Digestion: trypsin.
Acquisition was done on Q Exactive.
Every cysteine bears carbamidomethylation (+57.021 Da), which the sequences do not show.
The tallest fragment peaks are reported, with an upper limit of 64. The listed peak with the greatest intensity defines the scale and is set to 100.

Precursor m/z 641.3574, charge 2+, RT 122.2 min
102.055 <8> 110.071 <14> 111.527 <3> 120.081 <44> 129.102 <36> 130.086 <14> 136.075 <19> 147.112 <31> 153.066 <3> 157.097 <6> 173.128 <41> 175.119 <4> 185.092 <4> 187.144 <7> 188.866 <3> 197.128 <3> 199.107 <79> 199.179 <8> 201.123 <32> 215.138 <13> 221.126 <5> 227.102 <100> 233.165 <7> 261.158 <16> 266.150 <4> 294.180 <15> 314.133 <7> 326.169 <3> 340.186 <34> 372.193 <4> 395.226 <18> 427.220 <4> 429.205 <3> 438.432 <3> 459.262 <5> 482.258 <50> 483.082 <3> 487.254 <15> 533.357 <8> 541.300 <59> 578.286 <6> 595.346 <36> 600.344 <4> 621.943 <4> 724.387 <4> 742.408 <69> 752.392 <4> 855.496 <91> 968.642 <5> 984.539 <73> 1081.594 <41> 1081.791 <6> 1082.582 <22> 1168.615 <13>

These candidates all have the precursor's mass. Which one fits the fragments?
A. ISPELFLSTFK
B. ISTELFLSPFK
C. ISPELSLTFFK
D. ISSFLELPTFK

It's A: ISPELFLSTFK.

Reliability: 0.99
Fragment ions:
| m/z | ion |
|---|---|
| 102.055 | imm(E) |
| 120.081 | imm(F) |
| 129.102 | y1-H2O |
| 130.086 | y1-NH3 |
| 147.112 | y1 |
| 157.097 | internal SP-CO |
| 173.128 | a2 |
| 185.092 | internal SP |
| 199.107 | internal PE-CO |
| 201.123 | b2 |
| 227.102 | internal PE |
| 233.165 | internal LF-CO |
| 261.158 | internal LF |
| 294.180 | y2 |
| 314.133 | internal SPE |
| 340.186 | internal PEL |
| 395.226 | y3 |
| 427.220 | b4 |
| 482.258 | y4 |
| 487.254 | internal PELF |
| 541.300 | y9^2 |
| 595.346 | y5 |
| 742.408 | y6 |
| 855.496 | y7 |
| 984.539 | y8 |
| 1081.594 | y9 |
| 1168.615 | y10 |